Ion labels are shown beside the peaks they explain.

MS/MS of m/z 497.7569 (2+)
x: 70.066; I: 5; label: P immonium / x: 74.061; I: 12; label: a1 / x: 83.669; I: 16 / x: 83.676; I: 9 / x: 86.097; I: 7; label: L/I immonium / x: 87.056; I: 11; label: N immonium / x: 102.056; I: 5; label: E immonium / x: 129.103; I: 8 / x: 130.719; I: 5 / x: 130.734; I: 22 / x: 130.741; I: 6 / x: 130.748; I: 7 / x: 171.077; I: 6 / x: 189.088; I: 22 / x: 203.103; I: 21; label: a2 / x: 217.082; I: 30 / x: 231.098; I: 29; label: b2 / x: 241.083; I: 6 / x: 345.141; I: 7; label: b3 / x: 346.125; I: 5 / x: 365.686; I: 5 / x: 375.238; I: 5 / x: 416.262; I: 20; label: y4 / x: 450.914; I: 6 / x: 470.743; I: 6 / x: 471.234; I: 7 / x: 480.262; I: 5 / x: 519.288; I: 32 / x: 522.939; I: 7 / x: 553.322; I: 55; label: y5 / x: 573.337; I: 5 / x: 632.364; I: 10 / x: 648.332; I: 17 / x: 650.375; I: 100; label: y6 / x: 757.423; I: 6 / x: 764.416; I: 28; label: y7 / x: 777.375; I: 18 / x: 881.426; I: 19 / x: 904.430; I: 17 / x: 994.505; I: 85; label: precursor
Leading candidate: TENPHGARL
Conf.: high
Alternatives: none
Modified residues: none; Calculated monoisotopic mass: 993.4992 Da; Precursor mass error: +0.1 ppm; Intensity explained: 56%; Backbone bonds with an ion: 4 of 8; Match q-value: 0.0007; Source protein: Tetratricopeptide repeat protein 4 (TTC4, O95801); Taxon: Homo sapiens; Observed mass: 993.499 Da

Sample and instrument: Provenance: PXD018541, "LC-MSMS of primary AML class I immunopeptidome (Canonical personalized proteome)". Taxon: Homo sapiens. Sample details: material: xenograft tumor from NSG mouse; clinical group: acute myeloid leukemia; extract: MHC class I peptides. Protease: none. Instrument: Q Exactive HF.